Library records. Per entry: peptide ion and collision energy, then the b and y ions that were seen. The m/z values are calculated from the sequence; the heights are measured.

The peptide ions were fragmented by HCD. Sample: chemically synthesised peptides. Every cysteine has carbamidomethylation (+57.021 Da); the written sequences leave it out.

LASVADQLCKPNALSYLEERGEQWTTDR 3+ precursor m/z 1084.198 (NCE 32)
175.119 423 y1
185.128 161 b2
272.160 233 b3
371.229 61 b4
442.266 44 b5
492.241 28 y4
557.293 65 b6
574.776 56 y9^2
639.297 131 y10^2
685.352 83 b7
760.360 22 y12^2
798.436 64 b8
806.379 55 y6
841.892 26 y13^2
885.408 63 y14^2
941.950 46 y15^2
977.469 51 y16^2
992.443 56 y8
1034.490 54 y17^2
1083.016 999 y18^2
1147.064 263 y19^2
1148.544 39 y9
1227.079 505 y20^2
1283.621 224 y21^2
1347.651 152 y22^2
1405.164 155 y23^2
1406.630 42 y11
1533.733 32 y26^2

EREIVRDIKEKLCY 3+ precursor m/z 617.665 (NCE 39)
182.081 700 y1
286.151 324 b2
342.112 961 y2
392.227 156 b6^2
415.194 310 b3
420.718 21 y6^2
449.741 999 b7^2
506.283 186 b8^2
528.278 270 b4
570.330 455 b9^2
627.346 294 b5
634.852 529 b10^2
698.899 469 b11^2
755.441 76 b12^2
840.428 41 y6
898.474 53 b7
1011.558 113 b8

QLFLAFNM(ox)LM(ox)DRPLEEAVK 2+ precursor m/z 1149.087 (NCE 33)
147.113 207 y1
242.150 614 b2
246.181 179 y2
317.218 195 y3
389.218 999 b3
446.261 145 y4
502.302 148 b4
573.340 179 b5
575.304 52 y5
720.408 46 b6
785.440 182 y7
834.451 113 b7
941.541 494 y8
1056.568 126 y9
1203.604 58 y10